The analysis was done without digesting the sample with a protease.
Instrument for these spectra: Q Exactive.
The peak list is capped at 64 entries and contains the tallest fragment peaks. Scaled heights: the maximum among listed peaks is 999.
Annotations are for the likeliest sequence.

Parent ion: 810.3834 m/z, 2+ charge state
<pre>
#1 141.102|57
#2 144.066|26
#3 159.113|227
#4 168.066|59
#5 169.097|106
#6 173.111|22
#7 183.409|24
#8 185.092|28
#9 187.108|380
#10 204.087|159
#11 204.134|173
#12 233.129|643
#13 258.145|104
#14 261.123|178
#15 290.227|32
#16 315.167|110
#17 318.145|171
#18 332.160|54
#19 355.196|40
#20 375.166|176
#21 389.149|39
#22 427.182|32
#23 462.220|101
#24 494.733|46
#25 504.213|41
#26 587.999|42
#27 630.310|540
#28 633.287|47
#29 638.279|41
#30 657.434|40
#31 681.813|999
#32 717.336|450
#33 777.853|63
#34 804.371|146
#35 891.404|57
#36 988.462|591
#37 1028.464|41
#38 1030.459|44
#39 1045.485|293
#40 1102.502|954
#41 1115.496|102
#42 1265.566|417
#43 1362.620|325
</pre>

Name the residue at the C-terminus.
The residue is lysine (K).

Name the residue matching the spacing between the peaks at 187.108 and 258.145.
Measured gap 71.037 versus residue mass 71.037: a match to alanine (A).

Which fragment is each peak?
y2+ (204.134) | y4+ (462.220) | y6+ (630.310) | y7+ (717.336) | y8+ (804.371) | y9+ (891.404) | y10+ (988.462) | y10++ (494.733) | y11+ (1045.485) | y12+ (1102.502) | y13+ (1265.566) | y13++ (633.287) | y14+ (1362.620) | y14++ (681.813) | b2+ (187.108) | b3+ (258.145) | b4+ (355.196) | y3-H2O+ (315.167) | b2-H2O+ (169.097) | a2+ (159.113) | internal PS (185.092) | internal PY-CO (233.129) | internal PY (261.123) | internal PYG (318.145) | internal APY (332.160) | internal PYGG (375.166) | internal PAEE (427.182)

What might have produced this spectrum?
SVAPYGGPSSSPAEEGK
Confidence: 0.99

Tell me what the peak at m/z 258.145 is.
The peak at m/z 258.145 is assigned to b3+, which represents the first 3 residues (SVA), charge 1+.

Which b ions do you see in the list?
b2, b3 and b4.

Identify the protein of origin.
Nidogen-1 (Nid1, P10493, Mus musculus), residues 159 to 175.